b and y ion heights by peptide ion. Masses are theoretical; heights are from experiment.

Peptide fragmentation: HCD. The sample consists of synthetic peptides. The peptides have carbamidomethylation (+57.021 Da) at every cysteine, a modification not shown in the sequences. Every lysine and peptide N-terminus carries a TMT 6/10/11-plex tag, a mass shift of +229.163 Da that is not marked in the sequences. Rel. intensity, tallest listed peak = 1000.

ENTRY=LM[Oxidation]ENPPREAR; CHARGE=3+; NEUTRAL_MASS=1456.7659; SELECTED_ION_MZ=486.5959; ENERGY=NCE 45
175.119/687 [y1]
246.156/1000 [y2]
266.154/10 [y4²⁺]
314.680/101 [y5²⁺]
343.254/717 [b1]
363.206/444 [y6²⁺]
375.199/232 [y3]
420.228/333 [y7²⁺]
484.749/101 [y8²⁺]
490.290/121 [b2]
531.300/10 [y4]
619.332/192 [b3]
628.353/71 [y5]
725.405/101 [y6]
733.375/20 [b4]
839.448/40 [y7]
968.491/10 [y8]
END

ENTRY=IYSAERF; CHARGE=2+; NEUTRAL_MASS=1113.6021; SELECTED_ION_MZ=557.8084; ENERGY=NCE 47
166.086/250 [y1]
322.187/420 [y2]
343.254/970 [b1]
506.318/710 [b2]
522.267/60 [y4]
593.350/1000 [b3]
609.299/140 [y5]
664.387/450 [b4]
772.362/160 [y6]
793.429/240 [b5]
END

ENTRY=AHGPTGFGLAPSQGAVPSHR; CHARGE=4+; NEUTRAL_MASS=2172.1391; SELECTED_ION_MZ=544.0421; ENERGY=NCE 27
175.119/30 [y1]
248.635/200 [y4²⁺]
296.674/10 [b4²⁺]
298.169/40 [y5²⁺]
312.178/10 [y2]
347.198/30 [b5²⁺]
362.198/30 [y7²⁺]
375.708/40 [b6²⁺]
399.210/40 [y3]
426.228/30 [y8²⁺]
438.266/50 [b2]
449.243/70 [b7²⁺]
469.744/10 [y9²⁺]
477.753/350 [b8²⁺]
495.288/40 [b3]
496.263/920 [y4]
518.270/190 [y10²⁺]
534.295/530 [b9²⁺]
553.789/40 [y11²⁺]
569.814/1000 [b10²⁺]
595.331/130 [y5]
618.340/20 [b11²⁺]
638.841/20 [y13²⁺]
661.856/60 [b12²⁺]
666.368/70 [y6]
723.390/280 [y7]
725.886/20 [b13²⁺]
740.886/10 [y15²⁺]
750.410/10 [b6]
754.396/160 [b14²⁺]
789.915/130 [b15²⁺]
791.410/10 [y16²⁺]
839.449/20 [b16²⁺]
839.937/20 [y17²⁺]
851.448/40 [y8]
938.480/30 [y9]
954.500/10 [b8]
1035.533/20 [y10]
1067.583/20 [b9]
1138.621/60 [b10]
END

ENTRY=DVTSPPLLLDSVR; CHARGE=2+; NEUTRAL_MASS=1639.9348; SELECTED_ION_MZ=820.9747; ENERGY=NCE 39
175.119/440 [y1]
274.187/60 [y2]
345.197/910 [b1]
361.219/1000 [y3]
444.266/340 [b2]
456.779/10 [y8²⁺]
476.246/60 [y4]
505.306/40 [y9²⁺]
545.313/320 [b3]
589.330/50 [y5]
632.345/520 [b4]
702.414/50 [y6]
729.398/20 [b5]
815.499/20 [y7]
826.451/10 [b6]
912.551/100 [y8]
939.535/160 [b7]
1009.604/340 [y9]
1052.619/70 [b8]
1096.636/140 [y10]
1165.703/20 [b9]
1197.684/190 [y11]
1280.730/50 [b10]
1296.752/190 [y12]
1367.762/10 [b11]
1466.830/30 [b12]
END

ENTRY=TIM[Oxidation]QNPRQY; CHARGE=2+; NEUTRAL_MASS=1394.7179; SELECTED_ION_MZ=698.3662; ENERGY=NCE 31
310.140/128 [y2]
331.218/923 [b1]
444.302/692 [b2]
466.241/90 [y3]
543.800/603 [b7²⁺]
563.294/1000 [y4]
591.337/231 [b3]
607.829/359 [b8²⁺]
677.337/397 [y5]
719.396/256 [b4]
805.395/449 [y6]
833.439/910 [b5]
952.431/154 [y7]
1065.515/179 [y8]
END

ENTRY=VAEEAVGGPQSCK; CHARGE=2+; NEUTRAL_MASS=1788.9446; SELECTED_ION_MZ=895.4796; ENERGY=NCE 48
329.239/960 [b1]
376.276/290 [y1]
400.276/550 [b2]
529.318/730 [b3]
536.306/190 [y2]
623.338/250 [y3]
658.361/1000 [b4]
729.398/420 [b5]
828.466/90 [b6]
848.450/120 [y5]
885.488/80 [b7]
905.471/70 [y6]
942.509/50 [b8]
962.493/80 [y7]
END

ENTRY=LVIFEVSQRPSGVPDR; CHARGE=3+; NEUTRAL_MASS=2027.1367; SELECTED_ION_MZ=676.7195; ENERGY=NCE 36
175.119/1000 [y1]
343.254/314 [b1]
364.190/57 [y7²⁺]
387.199/143 [y3]
442.323/257 [b2]
543.289/57 [y5]
555.407/286 [b3]
599.320/371 [y11²⁺]
630.321/57 [y6]
651.393/200 [b9²⁺]
702.475/171 [b4]
727.373/543 [y7]
737.376/114 [y13²⁺]
771.946/143 [b12²⁺]
793.918/171 [y14²⁺]
821.480/286 [b13²⁺]
831.518/428 [b5]
843.452/286 [y15²⁺]
927.520/714 [b15²⁺]
930.586/114 [b6]
1017.618/57 [b7]
1145.677/29 [b8]
END

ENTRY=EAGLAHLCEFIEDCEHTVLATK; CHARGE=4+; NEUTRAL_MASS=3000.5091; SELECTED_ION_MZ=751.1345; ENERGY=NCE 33
376.276/520 [y1]
404.729/860 [b6²⁺]
461.271/230 [b7²⁺]
477.323/390 [y2]
487.271/40 [b3]
499.813/100 [y7²⁺]
541.287/230 [b8²⁺]
548.361/640 [y3]
600.355/220 [b4]
605.808/430 [b9²⁺]
644.350/40 [y9²⁺]
661.445/720 [y4]
671.393/1000 [b5]
679.342/400 [b10²⁺]
714.326/250 [b16³⁺]
735.884/160 [b11²⁺]
748.008/260 [b17³⁺]
760.513/490 [y5]
766.385/150 [y11²⁺]
781.031/90 [b18³⁺]
800.406/130 [b12²⁺]
808.451/230 [b6]
818.726/30 [b19³⁺]
822.927/40 [y12²⁺]
857.919/250 [b13²⁺]
861.561/370 [y6]
896.461/140 [y13²⁺]
921.536/70 [b7]
937.934/30 [b14²⁺]
960.982/90 [y14²⁺]
998.620/90 [y7]
1002.456/290 [b15²⁺]
1040.998/170 [y15²⁺]
1097.540/80 [y16²⁺]
END

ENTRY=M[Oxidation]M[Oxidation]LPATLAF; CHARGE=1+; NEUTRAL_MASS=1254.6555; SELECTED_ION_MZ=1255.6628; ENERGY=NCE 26
377.206/110 [b1]
524.241/160 [b2]
619.345/200 [y6]
637.325/1000 [b3]
732.429/90 [y7]
734.378/40 [b4]
805.415/210 [b5]
879.464/20 [y8]
906.463/400 [b6]
1019.547/680 [b7]
1090.584/660 [b8]
END

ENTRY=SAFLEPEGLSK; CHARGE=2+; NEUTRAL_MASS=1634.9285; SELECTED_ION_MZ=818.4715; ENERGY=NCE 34
317.202/230 [b1]
376.276/200 [y1]
388.239/340 [b2]
430.258/30 [y6²⁺]
463.308/250 [y2]
535.308/520 [b3]
576.392/50 [y3]
633.413/300 [y4]
648.392/440 [b4]
762.456/50 [y5]
777.434/870 [b5]
859.509/1000 [y6]
874.487/30 [b6]
988.551/190 [y7]
1003.530/70 [b7]
1060.551/50 [b8]
1101.635/90 [y8]
1173.635/30 [b9]
1248.704/50 [y9]
1260.667/10 [b10]
1319.741/20 [y10]
END

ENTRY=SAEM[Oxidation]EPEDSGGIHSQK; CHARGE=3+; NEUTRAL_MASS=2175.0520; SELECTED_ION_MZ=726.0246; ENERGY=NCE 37
317.202/80 [b1]
364.716/570 [y4²⁺]
376.276/230 [y1]
388.239/80 [b2]
421.258/30 [y5²⁺]
449.769/50 [y6²⁺]
478.280/70 [y7²⁺]
504.334/340 [y2]
517.282/230 [b3]
521.796/230 [y8²⁺]
579.309/70 [y9²⁺]
591.366/1000 [y3]
664.317/110 [b4]
692.357/190 [y11²⁺]
728.425/460 [y4]
793.360/380 [b5]
841.509/30 [y5]
898.531/60 [y6]
1019.455/30 [b7]
1042.584/80 [y8]
1134.482/90 [b8]
1335.557/140 [b11]
1383.707/70 [y11]
1448.641/70 [b12]
END

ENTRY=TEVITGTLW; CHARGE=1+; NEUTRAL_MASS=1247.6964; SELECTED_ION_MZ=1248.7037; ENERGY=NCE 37
205.097/10 [y1]
318.181/10 [y2]
331.218/130 [b1]
460.260/1000 [b2]
559.329/840 [b3]
672.413/380 [b4]
773.461/150 [b5]
830.482/150 [b6]
931.530/120 [b7]
1044.614/20 [b8]
END